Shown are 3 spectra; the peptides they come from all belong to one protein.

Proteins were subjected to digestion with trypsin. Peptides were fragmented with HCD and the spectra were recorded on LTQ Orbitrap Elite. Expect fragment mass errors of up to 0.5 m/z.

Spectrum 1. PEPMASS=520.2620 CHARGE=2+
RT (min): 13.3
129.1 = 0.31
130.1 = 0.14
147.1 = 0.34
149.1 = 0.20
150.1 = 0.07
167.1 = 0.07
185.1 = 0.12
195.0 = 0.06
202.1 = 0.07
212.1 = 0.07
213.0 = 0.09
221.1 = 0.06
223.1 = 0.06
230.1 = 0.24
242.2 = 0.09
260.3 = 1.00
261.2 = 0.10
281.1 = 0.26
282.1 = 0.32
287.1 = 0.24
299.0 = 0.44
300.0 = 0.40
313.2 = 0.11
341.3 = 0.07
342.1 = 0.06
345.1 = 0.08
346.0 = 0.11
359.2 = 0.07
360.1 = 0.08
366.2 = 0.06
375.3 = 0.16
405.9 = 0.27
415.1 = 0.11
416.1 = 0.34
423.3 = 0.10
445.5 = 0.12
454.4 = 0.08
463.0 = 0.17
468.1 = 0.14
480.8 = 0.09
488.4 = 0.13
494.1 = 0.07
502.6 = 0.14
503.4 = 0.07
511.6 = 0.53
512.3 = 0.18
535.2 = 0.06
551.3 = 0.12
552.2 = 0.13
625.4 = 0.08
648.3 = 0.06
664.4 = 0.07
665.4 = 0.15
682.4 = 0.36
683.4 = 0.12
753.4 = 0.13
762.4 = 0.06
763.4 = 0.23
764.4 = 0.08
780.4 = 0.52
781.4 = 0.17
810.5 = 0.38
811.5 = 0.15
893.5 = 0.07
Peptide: DNGAGHIDLK - 99%
Interpreted peaks:
129.1  y1-H2O
147.1  y1
202.1  a2
212.1  b2-H2O
213.0  b2-NH3
230.1  b2
242.2  y2-H2O
260.3  y2
287.1  b3
313.2  y5(2+)
341.3  b4-NH3
375.3  y3
405.9  y8(2+)
415.1  b5
463.0  y9(2+)
488.4  y4
511.6  prec-H2O(2+)
535.2  b6-NH3
552.2  b6
625.4  y5
648.3  b7-NH3
664.4  y6-H2O
665.4  b7
682.4  y6
683.4  y6 M+1
753.4  y7
762.4  b8-H2O
763.4  b8-NH3
764.4  b8-NH3 M+1
780.4  b8
781.4  b8 M+1
810.5  y8
811.5  y8 M+1
893.5  b9

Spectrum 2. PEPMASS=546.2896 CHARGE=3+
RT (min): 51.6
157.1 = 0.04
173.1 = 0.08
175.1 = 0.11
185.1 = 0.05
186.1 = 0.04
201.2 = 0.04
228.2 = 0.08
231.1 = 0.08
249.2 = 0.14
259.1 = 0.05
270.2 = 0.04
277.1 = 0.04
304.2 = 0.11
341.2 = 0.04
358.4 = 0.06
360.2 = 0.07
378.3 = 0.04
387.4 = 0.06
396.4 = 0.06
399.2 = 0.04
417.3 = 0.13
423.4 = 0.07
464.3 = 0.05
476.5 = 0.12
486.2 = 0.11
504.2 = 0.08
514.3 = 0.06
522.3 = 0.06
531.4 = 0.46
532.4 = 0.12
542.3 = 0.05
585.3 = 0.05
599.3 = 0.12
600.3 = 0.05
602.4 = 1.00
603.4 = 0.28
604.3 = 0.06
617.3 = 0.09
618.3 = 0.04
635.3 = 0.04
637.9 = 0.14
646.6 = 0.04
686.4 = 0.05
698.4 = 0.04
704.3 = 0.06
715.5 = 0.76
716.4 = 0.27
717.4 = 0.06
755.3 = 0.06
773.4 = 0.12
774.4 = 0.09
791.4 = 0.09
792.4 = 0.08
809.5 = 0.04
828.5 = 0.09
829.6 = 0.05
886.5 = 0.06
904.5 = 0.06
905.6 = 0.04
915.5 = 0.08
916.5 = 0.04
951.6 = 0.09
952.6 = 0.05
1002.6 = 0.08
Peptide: EFTGSISSIIANIER - 99%
Interpreted peaks:
157.1  y1-H2O
175.1  y1
249.2  a2
259.1  b2-H2O
277.1  b2
304.2  y2
360.2  b3-H2O
378.3  b3
417.3  y3
504.2  b5-H2O
514.3  y4-NH3
522.3  b5
531.4  y4
532.4  y4 M+1
585.3  y5-NH3
602.4  y5
603.4  y5 M+1
617.3  b6-H2O
618.3  b6-H2O M+1
635.3  b6
698.4  y6-NH3
704.3  b7-H2O
715.5  y6
716.4  y6 M+1
791.4  b8-H2O
809.5  b8
828.5  y7
829.6  y7 M+1
915.5  y8
916.5  y8 M+1
1002.6  y9

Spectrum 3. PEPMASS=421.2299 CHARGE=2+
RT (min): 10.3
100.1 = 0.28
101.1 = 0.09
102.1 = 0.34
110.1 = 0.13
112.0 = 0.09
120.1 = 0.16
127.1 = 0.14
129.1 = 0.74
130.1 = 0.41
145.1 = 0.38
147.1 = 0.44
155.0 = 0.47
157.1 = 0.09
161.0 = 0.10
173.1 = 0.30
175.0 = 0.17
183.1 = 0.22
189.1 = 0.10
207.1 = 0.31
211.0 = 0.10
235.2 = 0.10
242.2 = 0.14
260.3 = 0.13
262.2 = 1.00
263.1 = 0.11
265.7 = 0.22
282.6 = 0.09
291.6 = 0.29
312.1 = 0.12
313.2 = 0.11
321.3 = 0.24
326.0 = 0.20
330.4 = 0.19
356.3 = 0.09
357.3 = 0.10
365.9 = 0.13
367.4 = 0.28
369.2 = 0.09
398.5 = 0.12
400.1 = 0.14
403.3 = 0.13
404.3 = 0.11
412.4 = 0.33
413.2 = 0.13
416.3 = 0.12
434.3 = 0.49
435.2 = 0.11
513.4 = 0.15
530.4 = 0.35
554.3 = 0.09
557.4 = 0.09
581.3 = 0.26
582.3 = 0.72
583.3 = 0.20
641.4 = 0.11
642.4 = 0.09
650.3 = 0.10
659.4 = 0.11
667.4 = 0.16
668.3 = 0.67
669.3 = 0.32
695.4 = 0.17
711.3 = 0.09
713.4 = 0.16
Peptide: (pyro)-QAENRLK - 99%
Interpreted peaks:
112.0  b1
129.1  y1-H2O
147.1  y1
155.0  a2
183.1  b2
242.2  y2-H2O
260.3  y2
312.1  b3
330.4  y5(2+)
365.9  y6(2+)
412.4  prec-H2O(2+)
416.3  y3
530.4  y4
582.3  b5
583.3  b5 M+1
659.4  y5
695.4  b6

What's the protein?
Methyl-accepting chemotaxis sensory transducer (Ccel_3226, B8I0W0, Ruminiclostridium cellulolyticum).

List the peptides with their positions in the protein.
QAENRLK (196-202), DNGAGHIDLK (305-314), EFTGSISSIIANIER (598-612).

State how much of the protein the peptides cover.
Residues covered: 32; residues in the protein: 732; coverage: 4%.